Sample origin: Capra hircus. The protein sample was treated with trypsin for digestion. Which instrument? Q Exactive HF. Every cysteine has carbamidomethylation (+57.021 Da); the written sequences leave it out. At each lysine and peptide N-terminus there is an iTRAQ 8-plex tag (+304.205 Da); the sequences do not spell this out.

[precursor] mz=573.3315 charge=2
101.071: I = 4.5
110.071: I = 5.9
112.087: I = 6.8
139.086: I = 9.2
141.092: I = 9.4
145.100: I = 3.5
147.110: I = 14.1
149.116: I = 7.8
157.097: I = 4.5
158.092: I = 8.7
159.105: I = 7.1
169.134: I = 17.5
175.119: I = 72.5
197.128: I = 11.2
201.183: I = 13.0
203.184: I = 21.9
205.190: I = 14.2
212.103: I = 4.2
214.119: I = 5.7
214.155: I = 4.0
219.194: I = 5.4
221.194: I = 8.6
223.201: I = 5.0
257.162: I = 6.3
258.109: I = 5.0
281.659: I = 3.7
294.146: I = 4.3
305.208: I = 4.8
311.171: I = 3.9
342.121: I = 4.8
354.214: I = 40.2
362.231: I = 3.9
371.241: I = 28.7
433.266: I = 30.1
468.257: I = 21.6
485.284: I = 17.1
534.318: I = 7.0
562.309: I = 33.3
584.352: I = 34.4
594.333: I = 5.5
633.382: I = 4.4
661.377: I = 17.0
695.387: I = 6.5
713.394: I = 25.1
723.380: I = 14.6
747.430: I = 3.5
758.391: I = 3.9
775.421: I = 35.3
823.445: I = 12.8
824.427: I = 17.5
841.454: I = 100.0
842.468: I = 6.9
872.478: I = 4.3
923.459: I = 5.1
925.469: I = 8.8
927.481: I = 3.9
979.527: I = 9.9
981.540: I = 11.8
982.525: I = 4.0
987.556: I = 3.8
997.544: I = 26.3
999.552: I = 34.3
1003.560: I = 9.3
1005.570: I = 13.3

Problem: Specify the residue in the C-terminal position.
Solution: It is arginine (R).

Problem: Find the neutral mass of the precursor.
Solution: 1144.648 Da, the result of (m/z minus 1.00728) times 2.

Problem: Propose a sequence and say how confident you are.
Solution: QEVNPVR
Confidence: 99%

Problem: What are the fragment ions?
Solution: 175.119 -> y1, 371.241 -> y3, 485.284 -> y4, 584.352 -> y5, 713.394 -> y6, 433.266 -> b1, 562.309 -> b2, 661.377 -> b3, 775.421 -> b4, 872.478 -> b5, 158.092 -> y1-NH3, 257.162 -> y2-NH3, 354.214 -> y3-NH3, 468.257 -> y4-NH3, 695.387 -> y6-H2O, 758.391 -> b4-NH3, 534.318 -> a2, 633.382 -> a3, 747.430 -> a4, 169.134 -> int. PV-CO, 197.128 -> int. PV, 212.103 -> int. NP, 214.119 -> int. VN, 311.171 -> int. VNP, 101.071 -> immonium Q, 112.087 -> immonium R-NH3

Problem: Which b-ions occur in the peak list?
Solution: b1, b2, b3, b4 and b5.